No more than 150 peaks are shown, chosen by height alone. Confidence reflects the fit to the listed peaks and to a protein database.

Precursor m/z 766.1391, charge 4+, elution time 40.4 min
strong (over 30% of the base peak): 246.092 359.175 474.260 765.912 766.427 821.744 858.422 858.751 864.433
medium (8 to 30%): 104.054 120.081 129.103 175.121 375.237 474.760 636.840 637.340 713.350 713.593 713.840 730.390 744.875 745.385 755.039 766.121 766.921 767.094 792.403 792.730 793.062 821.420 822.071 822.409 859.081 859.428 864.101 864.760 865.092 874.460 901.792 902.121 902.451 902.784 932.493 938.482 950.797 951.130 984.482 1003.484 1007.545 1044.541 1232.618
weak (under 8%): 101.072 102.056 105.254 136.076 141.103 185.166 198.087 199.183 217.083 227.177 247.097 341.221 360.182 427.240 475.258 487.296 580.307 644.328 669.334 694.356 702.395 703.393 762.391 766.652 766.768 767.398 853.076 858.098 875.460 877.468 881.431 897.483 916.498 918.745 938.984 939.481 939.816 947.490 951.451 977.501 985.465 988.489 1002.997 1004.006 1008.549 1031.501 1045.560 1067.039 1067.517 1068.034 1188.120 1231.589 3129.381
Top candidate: MNLIQSLEQEQMKTDIPDFRPGDTVR
How sure: high, 99%
Modified residues: none
Calculated monoisotopic mass: 3060.5009 Da
Intensity explained: 48%
Protein match: Large ribosomal subunit protein bL19 (rplS, A0A1M6KV44)
Position in protein: 1-26
Labelled peaks:
mz,ion
101.072,imm(Q)
102.056,imm(E)
104.054,imm(M)
120.081,imm(F)
175.121,y1
199.183,internal LI-CO
217.083,internal TD
227.177,internal LI
246.092,b2
247.097,b2+i
341.221,internal NLI
359.175,b3
360.182,b3+i
375.237,y3
474.260,y8^2
474.760,y8^2+i
475.258,y8^2+2i
580.307,y10^2
636.840,y11^2
637.340,y11^2+i
644.328,y6
669.334,b6-H2O
694.356,y12^2
744.875,y13^2
792.403,y20^3
792.730,y20^3+i
793.062,y20^3+2i
821.420,y21^3
858.098,b22^3
864.101,y22^3
864.433,y22^3+i
864.760,y22^3+2i
865.092,y22^3+3i
874.460,y15^2
901.792,y23^3
902.121,y23^3+i
902.451,y23^3+2i
902.784,y23^3+3i
938.482,y16^2
938.984,y16^2+i
939.481,y16^2+2i
947.490,y8
977.501,y25^3
1002.997,y17^2
1044.541,y9-H2O
1067.039,y18^2
1231.589,y21^2

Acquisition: The origin of the sample is Desulfofundulus sp. TPOSR. The proteins had been digested by trypsin. How were the spectra acquired? On Orbitrap Exploris 480, using HCD.